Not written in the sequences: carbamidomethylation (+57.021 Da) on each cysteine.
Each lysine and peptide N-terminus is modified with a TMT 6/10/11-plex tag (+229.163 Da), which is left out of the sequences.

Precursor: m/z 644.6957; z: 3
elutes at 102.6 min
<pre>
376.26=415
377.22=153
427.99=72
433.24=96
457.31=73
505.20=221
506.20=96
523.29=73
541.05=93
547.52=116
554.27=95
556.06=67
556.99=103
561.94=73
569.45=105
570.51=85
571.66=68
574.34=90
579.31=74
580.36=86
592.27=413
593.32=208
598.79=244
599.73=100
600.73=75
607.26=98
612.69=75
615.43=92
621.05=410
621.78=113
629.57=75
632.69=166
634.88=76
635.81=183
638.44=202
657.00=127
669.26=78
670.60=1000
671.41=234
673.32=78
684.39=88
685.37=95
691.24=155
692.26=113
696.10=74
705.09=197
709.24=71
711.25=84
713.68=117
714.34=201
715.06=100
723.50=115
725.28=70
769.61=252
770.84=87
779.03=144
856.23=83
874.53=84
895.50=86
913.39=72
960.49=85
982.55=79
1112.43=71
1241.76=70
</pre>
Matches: {"ILLDPNSEEVSEK selected as M+1": "probable", "YLEIQHVEVESK": "unlikely"}
Theoretical neutral mass: 1930.0665 Da
Matched intensity: 43%
Bond coverage: 8 of 12
Precursor neutral mass: 1931.065 Da (M+1 peak)
Peaks accounted for for the first candidate:
<pre>
376.26=415 "y1"
377.22=153 "unassigned"
427.99=72 "unassigned"
433.24=96 "unassigned"
457.31=73 "unassigned"
505.20=221 "y2"
506.20=96 "y2 M+1"
523.29=73 "unassigned"
541.05=93 "unassigned"
547.52=116 "unassigned"
554.27=95 "unassigned"
556.06=67 "unassigned"
556.99=103 "unassigned"
561.94=73 "unassigned"
569.45=105 "b3"
570.51=85 "unassigned"
571.66=68 "unassigned"
574.34=90 "y3-H2O"
579.31=74 "unassigned"
580.36=86 "unassigned"
592.27=413 "y3"
593.32=208 "y3 M+1"
598.79=244 "unassigned"
599.73=100 "unassigned"
600.73=75 "unassigned"
607.26=98 "unassigned"
612.69=75 "unassigned"
615.43=92 "y9-H2O^2"
621.05=410 "b9^2"
621.78=113 "unassigned"
629.57=75 "unassigned"
632.69=166 "unassigned"
634.88=76 "unassigned"
635.81=183 "unassigned"
638.44=202 "prec-H2O^3"
657.00=127 "unassigned"
669.26=78 "unassigned"
670.60=1000 "b10^2"
671.41=234 "unassigned"
673.32=78 "unassigned"
684.39=88 "b4"
685.37=95 "unassigned"
691.24=155 "y4"
692.26=113 "unassigned"
696.10=74 "unassigned"
705.09=197 "unassigned"
709.24=71 "unassigned"
711.25=84 "unassigned"
713.68=117 "unassigned"
714.34=201 "b11^2"
715.06=100 "unassigned"
723.50=115 "unassigned"
725.28=70 "unassigned"
769.61=252 "unassigned"
770.84=87 "unassigned"
779.03=144 "unassigned"
856.23=83 "unassigned"
874.53=84 "unassigned"
895.50=86 "b6"
913.39=72 "unassigned"
960.49=85 "unassigned"
982.55=79 "b7"
1112.43=71 "unassigned"
1241.76=70 "unassigned"
</pre>

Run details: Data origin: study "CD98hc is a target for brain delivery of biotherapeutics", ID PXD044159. The sample under study is from Homo sapiens. Digestion of the proteins employed trypsin. Precursors were fragmented using CID; instrument: Orbitrap Fusion. Low-resolution MS/MS; allow 0.5 m/z on fragment masses.